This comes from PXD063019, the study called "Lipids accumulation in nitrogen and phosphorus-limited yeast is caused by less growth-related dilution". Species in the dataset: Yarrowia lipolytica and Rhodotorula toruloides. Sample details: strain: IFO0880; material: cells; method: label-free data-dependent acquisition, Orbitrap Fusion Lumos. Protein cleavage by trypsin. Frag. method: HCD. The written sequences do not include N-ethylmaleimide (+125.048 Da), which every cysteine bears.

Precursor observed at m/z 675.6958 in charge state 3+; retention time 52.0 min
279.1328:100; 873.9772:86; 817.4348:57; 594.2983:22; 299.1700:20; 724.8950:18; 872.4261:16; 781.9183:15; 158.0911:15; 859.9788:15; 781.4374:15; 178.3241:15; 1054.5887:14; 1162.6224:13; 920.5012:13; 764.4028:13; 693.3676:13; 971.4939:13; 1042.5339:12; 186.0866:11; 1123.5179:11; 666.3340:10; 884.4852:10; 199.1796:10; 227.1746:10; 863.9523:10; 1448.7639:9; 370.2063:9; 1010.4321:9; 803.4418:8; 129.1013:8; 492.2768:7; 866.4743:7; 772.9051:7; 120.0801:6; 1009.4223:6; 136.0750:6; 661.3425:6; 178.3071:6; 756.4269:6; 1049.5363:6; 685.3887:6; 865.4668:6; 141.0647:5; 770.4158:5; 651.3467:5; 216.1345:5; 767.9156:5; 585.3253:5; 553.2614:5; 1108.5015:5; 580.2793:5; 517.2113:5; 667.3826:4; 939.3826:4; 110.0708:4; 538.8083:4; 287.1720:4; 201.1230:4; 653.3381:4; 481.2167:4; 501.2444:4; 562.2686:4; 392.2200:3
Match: NALASKPTTVAVGNTHALPY
Certainty: 0.99
Other possibilities: none in contention
Mods: none
Elemental formula: C90H145N25O28
Mass error: -1.7 ppm
Share of listed intensity explained: 60%
Bonds covered: 11 of 19
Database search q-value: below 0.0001
Measured neutral mass: 2024.066 Da
Specificity: one end was not made by the enzyme
Fragment annotation: 279.1328: y2; 392.2200: y3; 872.4261: y8; 971.4939: y9; 1042.5339: y10; 863.9523: y17 2+; 920.5012: y18 2+; 186.0866: b2; 299.1700: b3; 370.2063: b4; 585.3253: b6; 884.4852: b9; 492.2768: b10 2+; 1054.5887: b11; 781.9183: b16 2+; 817.4348: b17 2+; 873.9772: b18 2+; 866.4743: b9-H2O; 772.9051: b16-H2O 2+; 865.4668: b18-NH3 2+; 158.0911: a2; 201.1230: int. TV; 216.1345: int. SK; 287.1720: int. ASK; 110.0708: Imm-H; 136.0750: Imm-Y